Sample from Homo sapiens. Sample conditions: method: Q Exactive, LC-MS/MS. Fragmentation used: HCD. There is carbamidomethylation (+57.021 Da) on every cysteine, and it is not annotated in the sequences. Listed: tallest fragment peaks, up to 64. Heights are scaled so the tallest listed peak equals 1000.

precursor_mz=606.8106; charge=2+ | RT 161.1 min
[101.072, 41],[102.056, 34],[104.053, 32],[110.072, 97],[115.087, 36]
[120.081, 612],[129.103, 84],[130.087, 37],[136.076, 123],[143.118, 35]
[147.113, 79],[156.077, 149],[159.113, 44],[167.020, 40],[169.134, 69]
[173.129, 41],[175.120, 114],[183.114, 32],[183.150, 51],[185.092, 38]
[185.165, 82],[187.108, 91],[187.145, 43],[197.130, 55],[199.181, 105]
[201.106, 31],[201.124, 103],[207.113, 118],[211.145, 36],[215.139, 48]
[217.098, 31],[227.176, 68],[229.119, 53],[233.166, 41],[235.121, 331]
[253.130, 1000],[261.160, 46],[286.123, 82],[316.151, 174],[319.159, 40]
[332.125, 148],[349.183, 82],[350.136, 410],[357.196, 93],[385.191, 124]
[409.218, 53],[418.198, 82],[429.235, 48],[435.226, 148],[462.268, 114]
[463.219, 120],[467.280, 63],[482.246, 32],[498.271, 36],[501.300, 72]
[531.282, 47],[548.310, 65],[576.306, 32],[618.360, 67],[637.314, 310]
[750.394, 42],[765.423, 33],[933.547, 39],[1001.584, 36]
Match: FSDLLPMGVPH [confident, 99%]
Chemical formula: C56H85N13O15S | Mass error: +4.8 ppm | Share of listed intensity explained: 71% | Bond coverage: 6 of 10 | Source protein: Cytochrome P450 2B6 (CYP2B6, P20813) | Protein's organism: Homo sapiens | Neutral mass: 1211.607 Da
Identified fragments:
- y2, 253.13
- immonium F, 120.08
- b3, 350.14
- y2-H2O, 235.12
- y6, 637.31
- internal SDL, 316.15
- y1, 156.08
- b3-H2O, 332.13
- a4, 435.23
- internal PMGV, 385.19
- b4, 463.22
- a2, 207.11
- internal LL-CO, 199.18
- internal DL-CO, 201.12
- immonium H, 110.07
- internal PMG, 286.12
- internal VP-CO, 169.13
- internal LL, 227.18
- a5, 548.31
- internal VP, 197.13
- internal DL, 229.12
- y4, 409.22
- internal LP-CO, 183.15
- internal SDLL, 429.24
- y7, 750.39
- y6 2+, 319.16
- internal LP, 211.15
- immonium M, 104.05
- b5, 576.31
- internal PMGVP, 482.25
- b2-H2O, 217.10